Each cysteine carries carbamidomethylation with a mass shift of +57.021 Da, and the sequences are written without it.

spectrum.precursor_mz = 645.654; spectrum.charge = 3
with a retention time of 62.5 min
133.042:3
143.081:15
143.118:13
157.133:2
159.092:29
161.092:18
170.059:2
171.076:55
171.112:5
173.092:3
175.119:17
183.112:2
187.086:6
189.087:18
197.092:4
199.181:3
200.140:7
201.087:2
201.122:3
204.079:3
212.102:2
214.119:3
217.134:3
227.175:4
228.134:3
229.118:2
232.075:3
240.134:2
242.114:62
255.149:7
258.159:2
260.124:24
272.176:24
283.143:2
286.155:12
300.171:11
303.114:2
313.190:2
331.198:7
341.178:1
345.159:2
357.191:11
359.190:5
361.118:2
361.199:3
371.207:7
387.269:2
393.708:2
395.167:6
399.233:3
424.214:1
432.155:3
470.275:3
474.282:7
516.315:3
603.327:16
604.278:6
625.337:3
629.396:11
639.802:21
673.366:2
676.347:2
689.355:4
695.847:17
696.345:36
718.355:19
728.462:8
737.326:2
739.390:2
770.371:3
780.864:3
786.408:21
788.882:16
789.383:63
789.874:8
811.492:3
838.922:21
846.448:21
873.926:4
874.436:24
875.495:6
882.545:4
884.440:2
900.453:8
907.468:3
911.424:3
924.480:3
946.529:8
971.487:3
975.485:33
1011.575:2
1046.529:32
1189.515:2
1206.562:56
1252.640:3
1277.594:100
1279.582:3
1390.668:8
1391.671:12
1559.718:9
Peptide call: STAVWLACAEKDELWR (prob. 99%)
Bonds covered: 14 of 15
From protein: Glucosidase 2 subunit beta (SMACR_03320, A0A8S9A274)
Species: Sordaria macrospora
Order not shown by the fragments: S1-T2
Peak labels: y1+ at 175.119, y2+ at 361.199, y3+ at 474.282, y4+ at 603.327, y5+ at 718.355, y6+ at 846.448, y7+ at 975.485, y8+ at 1046.529, y9+ at 1206.562, y10+ at 1277.594, y11+ at 1390.668, y11++ at 695.847, y12++ at 788.882, y14++ at 873.926, b2+ at 189.087, b3+ at 260.124, b4+ at 359.190, y9-NH3+ at 1189.515, y12-NH3+ at 1559.718, b2-H2O+ at 171.076, b3-H2O+ at 242.114, b4-H2O+ at 341.178, a2+ at 161.092, a4+ at 331.198, int(AV-CO) at 143.118, int(AV) at 171.112, int(TA) at 173.092, int(AE) at 201.087, int(AC-CO) at 204.079, int(AC) at 232.075, int(VW-CO) at 258.159, int(WL-CO) at 272.176, int(VW) at 286.155, int(WL) at 300.171, int(ACA) at 303.114, int(LAC) at 345.159, int(AVW) at 357.191, int(CAE) at 361.118, int(WLA) at 371.207, int(ACAE) at 432.155, int(AVWL) at 470.275, C(cam) immonium at 133.042, W immonium at 159.092, y11+ 13C at 1391.671

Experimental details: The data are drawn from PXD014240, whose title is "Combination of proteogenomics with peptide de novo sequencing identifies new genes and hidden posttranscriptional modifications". Species: Sordaria macrospora. Sample details: strain: R19027 (wild type); genotype: wild type; genome: PRJNA391581; material: mycelium; time: 7 days; medium: BMM liquid medium; method: trypsin digestion, pH 8. Cleaved with trypsin.